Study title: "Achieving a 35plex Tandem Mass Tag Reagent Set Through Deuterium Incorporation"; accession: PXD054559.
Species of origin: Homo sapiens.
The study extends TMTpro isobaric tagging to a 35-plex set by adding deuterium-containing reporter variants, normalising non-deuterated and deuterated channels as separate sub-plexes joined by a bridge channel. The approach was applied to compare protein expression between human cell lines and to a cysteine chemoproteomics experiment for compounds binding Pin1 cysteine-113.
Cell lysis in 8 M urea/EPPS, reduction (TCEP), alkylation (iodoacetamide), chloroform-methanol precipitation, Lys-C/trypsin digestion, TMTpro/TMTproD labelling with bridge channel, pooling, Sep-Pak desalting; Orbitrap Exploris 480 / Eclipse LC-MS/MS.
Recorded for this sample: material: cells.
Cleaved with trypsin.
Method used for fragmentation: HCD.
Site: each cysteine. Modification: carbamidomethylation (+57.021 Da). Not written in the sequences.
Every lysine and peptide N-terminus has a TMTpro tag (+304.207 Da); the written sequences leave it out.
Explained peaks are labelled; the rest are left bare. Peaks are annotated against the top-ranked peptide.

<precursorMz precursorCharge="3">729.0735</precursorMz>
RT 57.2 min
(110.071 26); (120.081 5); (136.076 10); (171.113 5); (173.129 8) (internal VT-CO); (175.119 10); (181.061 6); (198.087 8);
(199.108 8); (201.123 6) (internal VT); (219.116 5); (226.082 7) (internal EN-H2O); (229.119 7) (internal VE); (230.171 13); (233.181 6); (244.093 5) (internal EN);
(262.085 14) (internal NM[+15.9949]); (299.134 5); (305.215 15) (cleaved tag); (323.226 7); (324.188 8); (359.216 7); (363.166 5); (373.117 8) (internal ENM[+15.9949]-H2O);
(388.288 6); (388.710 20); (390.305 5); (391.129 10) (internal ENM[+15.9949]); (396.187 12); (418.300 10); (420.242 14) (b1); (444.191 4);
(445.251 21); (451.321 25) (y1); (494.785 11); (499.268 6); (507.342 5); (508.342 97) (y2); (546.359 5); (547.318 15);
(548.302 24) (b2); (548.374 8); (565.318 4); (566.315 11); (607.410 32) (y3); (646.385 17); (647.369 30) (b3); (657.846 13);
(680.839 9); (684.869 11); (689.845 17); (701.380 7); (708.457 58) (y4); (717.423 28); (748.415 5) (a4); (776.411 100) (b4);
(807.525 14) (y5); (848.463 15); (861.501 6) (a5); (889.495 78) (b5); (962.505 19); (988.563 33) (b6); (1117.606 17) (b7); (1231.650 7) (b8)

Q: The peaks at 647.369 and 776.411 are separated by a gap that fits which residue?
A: The gap amounts to 129.042; the matching residue is glutamate (E) at residue mass 129.043.

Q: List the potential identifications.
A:
1) DQVELVENM[+15.9949]VTVGK, 99%

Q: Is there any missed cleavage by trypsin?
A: None.

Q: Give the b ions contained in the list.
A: b1, b2, b3, b4, b5, b6, b7 and b8.